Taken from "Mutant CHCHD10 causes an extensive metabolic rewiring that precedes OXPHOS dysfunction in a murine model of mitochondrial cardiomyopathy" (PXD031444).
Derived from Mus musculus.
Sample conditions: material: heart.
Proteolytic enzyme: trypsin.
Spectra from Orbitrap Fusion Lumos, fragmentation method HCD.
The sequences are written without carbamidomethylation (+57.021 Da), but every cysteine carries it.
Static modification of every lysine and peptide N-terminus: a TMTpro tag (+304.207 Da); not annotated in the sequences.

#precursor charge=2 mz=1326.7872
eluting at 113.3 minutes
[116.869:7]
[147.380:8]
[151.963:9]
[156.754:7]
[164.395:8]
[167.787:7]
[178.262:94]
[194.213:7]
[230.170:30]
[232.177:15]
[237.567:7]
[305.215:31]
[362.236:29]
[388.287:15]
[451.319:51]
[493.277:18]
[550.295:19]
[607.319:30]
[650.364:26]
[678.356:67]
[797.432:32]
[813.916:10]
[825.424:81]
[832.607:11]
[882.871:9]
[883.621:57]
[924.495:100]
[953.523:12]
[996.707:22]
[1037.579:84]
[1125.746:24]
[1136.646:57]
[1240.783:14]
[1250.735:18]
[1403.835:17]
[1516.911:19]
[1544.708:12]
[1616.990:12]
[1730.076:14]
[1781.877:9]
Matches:
  GMGGAFVLVLYDEIKK, 0.99
Mods: only the fixed ones
Formula: C105[13C]21H205N21[15N]6O31S
Monoisotopic mass: 2651.5542 Da
Precursor error: +2.1 ppm
Measured neutral mass: 2651.560 Da
Order not fixed by the main ion series: none
Peaks accounted for: 924.495 -> b7 | 1037.579 -> b8 | 825.424 -> b6 | 678.356 -> b5 | 1136.646 -> b9 | 883.621 -> y2 | 451.319 -> y1 | 797.432 -> a6 | 305.215 -> intact tag | 607.319 -> b4 | 362.236 -> b1 | 650.364 -> a5 | 1125.746 -> y4 | 996.707 -> y3 | 1516.911 -> y7 | 550.295 -> b3 | 493.277 -> b2 | 1403.835 -> y6 | 1240.783 -> y5